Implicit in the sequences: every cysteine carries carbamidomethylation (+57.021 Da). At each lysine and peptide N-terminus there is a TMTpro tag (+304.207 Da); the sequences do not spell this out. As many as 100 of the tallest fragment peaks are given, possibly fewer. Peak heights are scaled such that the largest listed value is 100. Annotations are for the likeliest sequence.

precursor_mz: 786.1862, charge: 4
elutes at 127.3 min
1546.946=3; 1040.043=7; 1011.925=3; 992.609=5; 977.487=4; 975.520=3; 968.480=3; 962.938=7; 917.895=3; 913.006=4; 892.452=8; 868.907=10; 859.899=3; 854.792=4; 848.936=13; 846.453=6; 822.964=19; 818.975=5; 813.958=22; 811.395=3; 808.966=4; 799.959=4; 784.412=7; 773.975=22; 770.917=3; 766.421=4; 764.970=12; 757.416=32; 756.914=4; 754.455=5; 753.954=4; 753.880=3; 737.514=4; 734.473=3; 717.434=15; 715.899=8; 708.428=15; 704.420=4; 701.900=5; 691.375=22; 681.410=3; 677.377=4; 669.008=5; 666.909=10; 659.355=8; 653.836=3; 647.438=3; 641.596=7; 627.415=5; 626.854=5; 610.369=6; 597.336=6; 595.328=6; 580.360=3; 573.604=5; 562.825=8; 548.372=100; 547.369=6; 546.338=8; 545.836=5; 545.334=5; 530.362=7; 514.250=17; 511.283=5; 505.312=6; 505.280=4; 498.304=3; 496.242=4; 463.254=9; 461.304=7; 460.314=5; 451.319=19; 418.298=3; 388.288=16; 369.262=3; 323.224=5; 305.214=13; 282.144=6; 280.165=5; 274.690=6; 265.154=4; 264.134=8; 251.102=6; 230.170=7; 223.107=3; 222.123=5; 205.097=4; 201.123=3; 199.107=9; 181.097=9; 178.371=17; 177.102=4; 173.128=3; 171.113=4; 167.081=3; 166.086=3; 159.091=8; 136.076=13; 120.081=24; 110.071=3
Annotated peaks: 451.32 y1 +K, 548.37 y2 +P, 274.69 y2++, 647.44 y3 +V, 734.47 y4 +S, 737.51 b1 +K, 369.26 b1++, 595.33 b5++, 659.36 b6++ +Q, 715.90 b7++ +I, 766.42 b8++ +T, 822.96 b9++ +L, 530.36 y2-H2O, 460.31 b3-H3PO4++, 546.34 b5-H3PO4++, 610.37 b6-H3PO4++, 666.91 b7-H3PO4++, 757.42 b8-H2O++, 1546.95 b9-H3PO4, 773.98 b9-H3PO4++, 813.96 b9-H2O++, 514.25 int PTTVD, 136.08 imm Y, 305.21 cleaved tag
Peptide: KLS(ph)GDQITLPTTVDYSSVPK
Probability: 99%
Other contenders: -
PTMs: phosphorylation on S3
Molecular formula: C119[13C]21H233N26[15N]6O45P
Precursor mass error: -1.1 ppm
Bond coverage: 10 of 19
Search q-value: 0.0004
Source protein: Receptor-binding cancer antigen expressed on SiSo cells (Ebag9, Q9D0V7)
Position in protein: 34-53
Taxon: Mus musculus

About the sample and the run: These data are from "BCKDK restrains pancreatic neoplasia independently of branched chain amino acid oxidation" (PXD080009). Source organism: Mus musculus. Conditions of this sample: material: pancreas tissue; extract: phosphopeptide enrichment (Fe-NTA). Protein cleavage by trypsin. The instrument in this experiment was Orbitrap Fusion Lumos; ions were fragmented by HCD.